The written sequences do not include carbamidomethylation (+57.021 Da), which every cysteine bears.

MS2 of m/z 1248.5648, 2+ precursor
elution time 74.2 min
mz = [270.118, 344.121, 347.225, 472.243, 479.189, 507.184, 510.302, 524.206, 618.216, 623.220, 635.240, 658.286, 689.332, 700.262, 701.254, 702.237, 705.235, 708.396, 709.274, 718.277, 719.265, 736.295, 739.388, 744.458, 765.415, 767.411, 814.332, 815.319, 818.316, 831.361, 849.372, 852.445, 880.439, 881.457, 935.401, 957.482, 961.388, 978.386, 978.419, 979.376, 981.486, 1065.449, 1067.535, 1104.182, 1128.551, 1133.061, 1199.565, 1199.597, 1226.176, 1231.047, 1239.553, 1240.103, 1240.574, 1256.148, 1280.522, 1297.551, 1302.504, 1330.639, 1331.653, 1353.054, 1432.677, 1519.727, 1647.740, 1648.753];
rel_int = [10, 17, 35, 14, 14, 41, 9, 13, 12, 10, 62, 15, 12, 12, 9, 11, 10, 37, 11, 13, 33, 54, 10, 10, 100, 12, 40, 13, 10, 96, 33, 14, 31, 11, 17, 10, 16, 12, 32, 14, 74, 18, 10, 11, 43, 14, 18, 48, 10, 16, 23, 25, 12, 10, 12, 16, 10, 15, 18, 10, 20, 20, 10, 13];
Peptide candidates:
* NNDYQTIESTMAFTDGPTYSLK (prob. 99%)
Mods: none
Elemental formula: C108H162N26O40S
Calculated monoisotopic mass: 2495.1162 Da
Matched intensity: 66%
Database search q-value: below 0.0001
Residues the ladder does not order: N1-D3, P17-T18, S20-K22
Ion assignments: 347.225 [y3], 510.302 [y4], 708.396 [y6], 765.415 [y7], 880.439 [y8], 981.486 [y9], 1128.551 [y10], 1199.597 [y11], 1330.639 [y12], 1647.740 [y15], 344.121 [b3], 507.184 [b4], 635.240 [b5], 736.295 [b6], 849.372 [b7], 978.419 [b8], 1065.449 [b9], 1297.551 [b11], 618.216 [b5-NH3], 718.277 [b6-H2O], 719.265 [b6-NH3], 831.361 [b7-H2O], 961.388 [b8-NH3], 1280.522 [b11-NH3], 479.189 [a4], 1239.553 [prec-H2O 2+], 472.243 [internal QTIE], 1331.653 [y12 iso1], 1648.753 [y15 iso1]

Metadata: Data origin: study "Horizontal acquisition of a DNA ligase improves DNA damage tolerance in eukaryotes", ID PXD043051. This sample is of Adineta vaga origin. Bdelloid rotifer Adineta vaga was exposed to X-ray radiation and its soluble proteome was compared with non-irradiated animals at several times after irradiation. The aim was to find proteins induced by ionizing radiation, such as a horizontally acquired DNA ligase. Digestion was done with trypsin. The mass spectrometer was timsTOF Pro.